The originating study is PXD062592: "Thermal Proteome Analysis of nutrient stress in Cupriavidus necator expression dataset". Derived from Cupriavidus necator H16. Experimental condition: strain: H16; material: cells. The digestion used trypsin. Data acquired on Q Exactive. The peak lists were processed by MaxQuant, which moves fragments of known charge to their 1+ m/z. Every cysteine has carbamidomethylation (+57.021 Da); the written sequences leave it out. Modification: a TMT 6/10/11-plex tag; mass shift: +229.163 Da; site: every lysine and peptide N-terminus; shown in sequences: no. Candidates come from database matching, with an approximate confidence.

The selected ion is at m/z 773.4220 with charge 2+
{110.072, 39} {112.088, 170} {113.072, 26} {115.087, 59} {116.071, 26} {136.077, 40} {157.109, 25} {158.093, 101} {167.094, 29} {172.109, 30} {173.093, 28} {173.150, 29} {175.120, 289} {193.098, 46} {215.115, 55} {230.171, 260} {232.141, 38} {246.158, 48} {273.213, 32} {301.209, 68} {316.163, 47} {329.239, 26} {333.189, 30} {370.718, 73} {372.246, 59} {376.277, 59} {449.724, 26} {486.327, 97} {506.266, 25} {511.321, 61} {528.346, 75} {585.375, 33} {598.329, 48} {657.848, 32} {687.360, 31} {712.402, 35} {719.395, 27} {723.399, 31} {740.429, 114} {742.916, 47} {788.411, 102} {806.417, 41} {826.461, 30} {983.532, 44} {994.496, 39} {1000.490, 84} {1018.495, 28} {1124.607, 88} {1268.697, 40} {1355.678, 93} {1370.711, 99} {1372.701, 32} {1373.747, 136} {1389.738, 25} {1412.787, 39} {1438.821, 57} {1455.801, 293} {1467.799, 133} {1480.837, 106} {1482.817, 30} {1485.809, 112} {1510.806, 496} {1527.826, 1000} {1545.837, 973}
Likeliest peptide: none found
Measured neutral mass: 1544.829 Da